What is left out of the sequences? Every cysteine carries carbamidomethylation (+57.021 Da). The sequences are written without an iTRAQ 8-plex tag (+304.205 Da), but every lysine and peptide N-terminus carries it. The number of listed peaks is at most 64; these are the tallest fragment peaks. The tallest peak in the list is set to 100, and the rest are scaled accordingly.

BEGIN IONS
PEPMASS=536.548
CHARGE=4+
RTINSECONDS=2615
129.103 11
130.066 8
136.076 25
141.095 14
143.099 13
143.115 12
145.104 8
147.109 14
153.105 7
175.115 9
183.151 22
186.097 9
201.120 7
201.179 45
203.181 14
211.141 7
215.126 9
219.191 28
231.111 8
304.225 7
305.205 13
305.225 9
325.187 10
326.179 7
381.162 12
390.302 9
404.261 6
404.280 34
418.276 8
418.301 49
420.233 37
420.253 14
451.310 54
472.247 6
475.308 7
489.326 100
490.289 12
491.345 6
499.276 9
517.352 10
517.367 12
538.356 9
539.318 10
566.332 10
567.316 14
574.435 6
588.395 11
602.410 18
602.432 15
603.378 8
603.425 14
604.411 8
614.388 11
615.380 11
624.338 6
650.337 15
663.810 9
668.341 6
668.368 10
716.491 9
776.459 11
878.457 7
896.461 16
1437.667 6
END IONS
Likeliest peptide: DFTLDPINFPLDK [fairly confident, 90%]
Calculated mass: 2142.1822 Da
Matched intensity: 18%
Bond coverage: 6 of 12
Observed mass: 2142.163 Da
Stretches of unproven order: L4-D5, P6-L11
Assigned peaks: 451.310 -> y1; 420.233 -> b1; 896.461 -> b5; 650.337 -> b3-H2O; 567.316 -> b2; 539.318 -> a2; 566.332 -> y2; 668.368 -> b3; 878.457 -> b5-H2O

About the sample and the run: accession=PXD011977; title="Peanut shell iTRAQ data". Species sampled: Arachis hypogaea. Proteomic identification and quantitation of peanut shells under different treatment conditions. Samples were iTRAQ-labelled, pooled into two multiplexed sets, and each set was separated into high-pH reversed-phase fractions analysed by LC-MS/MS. Sample details: run type: fraction series; material: shell; extract: high-pH reversed-phase peptide fraction; itraq channels: mixed treatment conditions. Protease used: trypsin. The data come from TripleTOF 5600.